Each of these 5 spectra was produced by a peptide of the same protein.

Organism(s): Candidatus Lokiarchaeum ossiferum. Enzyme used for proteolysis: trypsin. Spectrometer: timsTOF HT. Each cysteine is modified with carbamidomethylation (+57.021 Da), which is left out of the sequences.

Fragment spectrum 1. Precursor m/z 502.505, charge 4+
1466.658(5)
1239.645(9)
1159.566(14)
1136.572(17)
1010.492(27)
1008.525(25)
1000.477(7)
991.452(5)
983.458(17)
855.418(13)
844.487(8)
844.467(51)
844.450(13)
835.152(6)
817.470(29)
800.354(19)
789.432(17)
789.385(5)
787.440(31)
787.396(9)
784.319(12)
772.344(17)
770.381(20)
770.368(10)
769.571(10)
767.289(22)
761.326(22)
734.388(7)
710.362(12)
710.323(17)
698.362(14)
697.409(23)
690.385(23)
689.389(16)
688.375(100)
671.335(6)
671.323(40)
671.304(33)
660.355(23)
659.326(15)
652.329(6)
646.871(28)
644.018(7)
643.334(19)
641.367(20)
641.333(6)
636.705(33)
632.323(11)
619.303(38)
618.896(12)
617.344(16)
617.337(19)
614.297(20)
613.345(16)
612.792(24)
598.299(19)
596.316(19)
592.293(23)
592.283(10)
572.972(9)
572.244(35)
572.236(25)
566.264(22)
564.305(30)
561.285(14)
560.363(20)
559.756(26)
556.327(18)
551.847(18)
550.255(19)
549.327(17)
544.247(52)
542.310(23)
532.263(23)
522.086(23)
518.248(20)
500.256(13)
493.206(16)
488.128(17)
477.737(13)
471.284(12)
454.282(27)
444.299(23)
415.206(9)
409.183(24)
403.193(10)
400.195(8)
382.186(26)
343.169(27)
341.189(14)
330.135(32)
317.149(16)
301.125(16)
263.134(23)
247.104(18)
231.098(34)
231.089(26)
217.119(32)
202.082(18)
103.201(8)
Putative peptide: GDVHYVVTEYGVAYLHGK
P(correct): 99%
Alternatives: none
Peak labels: y3 +HGK at 341.189 | y4 +L at 454.282 | y5 +Y at 617.344 | y6 +A at 688.375 | y7 +V at 787.440 | y8 +G at 844.467 | y10 +EY at 1136.572 | y11++ +T at 619.303 | b4 at 409.183 | b5 +Y at 572.244 | b6 +V at 671.323 | b7 +V at 770.381 | b9 +TE at 1000.477 | a5 at 544.247 | internal VHY at 400.195

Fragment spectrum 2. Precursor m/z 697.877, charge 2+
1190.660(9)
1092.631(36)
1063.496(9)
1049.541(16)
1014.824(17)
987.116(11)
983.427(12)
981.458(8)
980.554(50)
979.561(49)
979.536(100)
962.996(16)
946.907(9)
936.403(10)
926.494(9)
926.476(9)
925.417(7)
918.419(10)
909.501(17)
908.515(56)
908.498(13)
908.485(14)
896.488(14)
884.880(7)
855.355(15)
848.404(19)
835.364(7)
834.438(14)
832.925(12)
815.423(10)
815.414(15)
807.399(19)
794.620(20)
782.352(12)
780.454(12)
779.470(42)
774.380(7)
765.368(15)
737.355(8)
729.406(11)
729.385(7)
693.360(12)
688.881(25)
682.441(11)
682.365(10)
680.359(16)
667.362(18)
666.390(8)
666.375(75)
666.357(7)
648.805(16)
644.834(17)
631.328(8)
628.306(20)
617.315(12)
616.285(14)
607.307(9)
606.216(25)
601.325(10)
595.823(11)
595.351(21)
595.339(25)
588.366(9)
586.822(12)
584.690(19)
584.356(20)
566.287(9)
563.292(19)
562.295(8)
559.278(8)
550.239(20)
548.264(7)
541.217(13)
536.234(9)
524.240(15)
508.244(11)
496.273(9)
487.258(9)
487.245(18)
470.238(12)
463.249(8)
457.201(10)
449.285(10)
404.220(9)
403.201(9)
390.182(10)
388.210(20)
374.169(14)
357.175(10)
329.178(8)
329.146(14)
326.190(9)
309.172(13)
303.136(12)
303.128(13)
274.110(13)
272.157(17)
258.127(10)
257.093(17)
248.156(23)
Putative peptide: STNLAEIAFTVTK
P(correct): 99%
Alternatives: none
Peak labels: y2 +TK at 248.156 | y5 +FTV at 595.351 | y6 +A at 666.375 | y7 +I at 779.470 | y8 +E at 908.515 | y9 +A at 979.536 | y10 +L at 1092.631 | b3 +STN at 303.128 | b5 +LA at 487.245 | b6 +E at 616.285 | b7 +I at 729.385 | y11-NH3++ at 595.339 | precursor-H2O++ at 688.881 | internal TNL at 329.178

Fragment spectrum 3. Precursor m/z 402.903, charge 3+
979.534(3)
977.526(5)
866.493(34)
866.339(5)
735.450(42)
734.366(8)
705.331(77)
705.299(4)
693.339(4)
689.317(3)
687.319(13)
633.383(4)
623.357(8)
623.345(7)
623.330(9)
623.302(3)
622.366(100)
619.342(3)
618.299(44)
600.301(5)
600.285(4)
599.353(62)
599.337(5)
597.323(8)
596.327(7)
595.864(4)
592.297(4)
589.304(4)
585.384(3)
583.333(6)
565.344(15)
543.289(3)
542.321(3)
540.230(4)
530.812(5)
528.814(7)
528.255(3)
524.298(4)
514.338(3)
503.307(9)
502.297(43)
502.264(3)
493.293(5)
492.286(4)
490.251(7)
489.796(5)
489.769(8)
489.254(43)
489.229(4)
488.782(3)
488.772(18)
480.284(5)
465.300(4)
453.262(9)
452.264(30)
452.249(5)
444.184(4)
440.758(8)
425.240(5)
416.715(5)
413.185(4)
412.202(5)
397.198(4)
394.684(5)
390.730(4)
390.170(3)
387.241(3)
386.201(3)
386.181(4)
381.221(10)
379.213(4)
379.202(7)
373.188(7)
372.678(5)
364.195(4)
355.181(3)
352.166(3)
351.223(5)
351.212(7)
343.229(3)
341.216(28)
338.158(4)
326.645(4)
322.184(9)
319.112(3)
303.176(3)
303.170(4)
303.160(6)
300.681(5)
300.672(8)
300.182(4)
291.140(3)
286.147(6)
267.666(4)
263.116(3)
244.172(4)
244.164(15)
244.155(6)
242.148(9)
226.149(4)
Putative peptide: VLQMIGIAHPK
P(correct): 99%
Alternatives: none
Peak labels: y2 +PK at 244.164 | y3 +H at 381.221 | y4 +A at 452.264 | y5 +I at 565.344 | y6 +G at 622.366 | y7 +I at 735.450 | y8 +M at 866.493 | b3 +VLQ at 341.216 | b10++ at 530.812 | y3-NH3 at 364.195 | y6-NH3++ at 303.176 | y8-NH3++ at 425.240 | y9-NH3 at 977.526 | internal GIA at 242.148 | internal IAH at 322.184 | internal LQM at 373.188

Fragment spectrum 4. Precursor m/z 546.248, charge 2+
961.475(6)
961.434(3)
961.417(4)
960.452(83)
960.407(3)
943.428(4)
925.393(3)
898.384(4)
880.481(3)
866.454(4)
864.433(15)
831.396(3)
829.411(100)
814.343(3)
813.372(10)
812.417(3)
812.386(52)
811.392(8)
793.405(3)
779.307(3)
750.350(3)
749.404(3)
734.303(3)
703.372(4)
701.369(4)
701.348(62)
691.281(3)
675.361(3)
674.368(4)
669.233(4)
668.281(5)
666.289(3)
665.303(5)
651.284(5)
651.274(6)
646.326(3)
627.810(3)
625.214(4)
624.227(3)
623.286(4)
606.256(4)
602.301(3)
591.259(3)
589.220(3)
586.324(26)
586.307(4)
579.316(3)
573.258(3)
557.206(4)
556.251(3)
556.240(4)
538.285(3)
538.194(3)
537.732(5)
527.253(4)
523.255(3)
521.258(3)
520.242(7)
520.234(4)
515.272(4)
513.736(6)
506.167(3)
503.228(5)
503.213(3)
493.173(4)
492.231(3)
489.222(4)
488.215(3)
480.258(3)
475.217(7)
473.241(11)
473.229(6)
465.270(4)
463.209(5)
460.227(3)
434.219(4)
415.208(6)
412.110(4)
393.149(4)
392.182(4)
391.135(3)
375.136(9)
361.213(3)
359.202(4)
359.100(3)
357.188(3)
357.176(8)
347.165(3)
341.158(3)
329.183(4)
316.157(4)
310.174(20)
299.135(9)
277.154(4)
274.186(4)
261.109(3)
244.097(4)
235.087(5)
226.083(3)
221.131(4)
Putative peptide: MMQDLYYK
P(correct): 99%
Alternatives: none
Peak labels: y2 +YK at 310.174 | y3 +Y at 473.241 | y4 +L at 586.324 | y5 +D at 701.348 | y6 +Q at 829.411 | y6++ at 415.208 | y7 +M at 960.452 | b4 at 506.167 | y6-H2O at 811.392 | y6-NH3 at 812.386 | y7-NH3 at 943.428 | precursor-NH3++ at 537.732 | internal LY at 277.154 | internal QDL at 357.176 | internal MQD at 375.136 | internal DLY at 392.182 | internal MQDL at 488.215 | internal QDLY at 520.242

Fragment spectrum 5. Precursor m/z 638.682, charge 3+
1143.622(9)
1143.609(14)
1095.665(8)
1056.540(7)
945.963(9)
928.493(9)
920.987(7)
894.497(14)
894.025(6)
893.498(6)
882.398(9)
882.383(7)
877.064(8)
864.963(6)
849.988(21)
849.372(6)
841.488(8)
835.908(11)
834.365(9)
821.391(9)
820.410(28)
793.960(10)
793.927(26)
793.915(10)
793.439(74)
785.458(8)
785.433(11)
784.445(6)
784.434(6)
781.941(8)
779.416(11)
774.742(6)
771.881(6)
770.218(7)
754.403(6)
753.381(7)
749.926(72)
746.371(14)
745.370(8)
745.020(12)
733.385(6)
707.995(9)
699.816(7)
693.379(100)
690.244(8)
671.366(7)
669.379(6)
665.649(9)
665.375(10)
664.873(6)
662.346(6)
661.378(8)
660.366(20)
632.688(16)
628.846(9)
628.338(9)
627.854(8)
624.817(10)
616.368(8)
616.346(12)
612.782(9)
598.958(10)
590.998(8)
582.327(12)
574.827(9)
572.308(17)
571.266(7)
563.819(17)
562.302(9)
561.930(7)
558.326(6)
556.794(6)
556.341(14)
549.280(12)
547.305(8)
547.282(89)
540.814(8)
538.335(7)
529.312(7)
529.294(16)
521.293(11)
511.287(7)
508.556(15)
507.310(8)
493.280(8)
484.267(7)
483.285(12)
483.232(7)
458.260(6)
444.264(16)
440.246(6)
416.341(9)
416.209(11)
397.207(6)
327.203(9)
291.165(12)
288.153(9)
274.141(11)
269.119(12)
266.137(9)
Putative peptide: GASLSLGGKPIICLPSTSR
P(correct): 99%
Alternatives: none
Peak labels: y5 at 547.282 | y5++ at 274.141 | y6 +L at 660.366 | y7 +C at 820.410 | y10 +PII at 1143.622 | y10++ at 572.308 | y12++ +GK at 664.873 | y13++ +G at 693.379 | y14++ +L at 749.926 | y15++ +S at 793.439 | y16++ +L at 849.988 | y17++ +S at 893.498 | b5 at 416.209 | b6 +L at 529.294 | b13++ at 627.854 | y15-H2O++ at 784.434 | b6-H2O at 511.287 | b9-NH3 at 754.403 | precursor-H2O+++ at 632.688 | internal SLS at 288.153

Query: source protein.
Butyrate:acetyl-CoA coenzyme A-transferase (NEF87_002049, A0ABY6HTJ0).

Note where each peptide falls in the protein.
GASLSLGGKPIICLPSTSR (350-368), GDVHYVVTEYGVAYLHGK (390-407), VLQMIGIAHPK (413-423), MMQDLYYK (483-490), STNLAEIAFTVTK (549-561).

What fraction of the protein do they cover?
Residues covered: 69; residues in the protein: 642; coverage: 11%.